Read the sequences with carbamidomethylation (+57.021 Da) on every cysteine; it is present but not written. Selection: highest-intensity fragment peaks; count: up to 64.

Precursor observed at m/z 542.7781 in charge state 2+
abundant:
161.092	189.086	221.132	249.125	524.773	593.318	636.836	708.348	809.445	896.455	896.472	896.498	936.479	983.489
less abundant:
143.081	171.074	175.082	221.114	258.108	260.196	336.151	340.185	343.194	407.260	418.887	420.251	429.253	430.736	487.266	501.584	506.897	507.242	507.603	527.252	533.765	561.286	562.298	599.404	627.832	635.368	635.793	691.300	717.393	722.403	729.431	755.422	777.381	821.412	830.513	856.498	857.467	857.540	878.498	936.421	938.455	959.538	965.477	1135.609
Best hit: TSSSSLDFLK
Certainty: secure, 99%
Next best: none found
Chemical formula: C47H77N11O18
Intensity explained: 26%
Backbone bonds with an ion: 8 of 9
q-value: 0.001
Residues the ladder does not order: L6-D7
Peak labels: 260.20 (y2) | 407.26 (y3) | 635.37 (y5) | 722.40 (y6) | 809.45 (y7) | 896.47 (y8) | 983.49 (y9) | 189.09 (b2) | 938.46 (b9) | 965.48 (y9-H2O) | 171.07 (b2-H2O) | 258.11 (b3-H2O) | 161.09 (a2) | 533.77 (parent-H2O²⁺)

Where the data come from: Taxon: Opisthorchis viverrini. Experimental condition: material: extracellular vesicles pelleting at 15,000 g (microvesicles); extract: EV cargo (luminal) proteins. Cleaved with trypsin. Source instrument: TripleTOF 6600.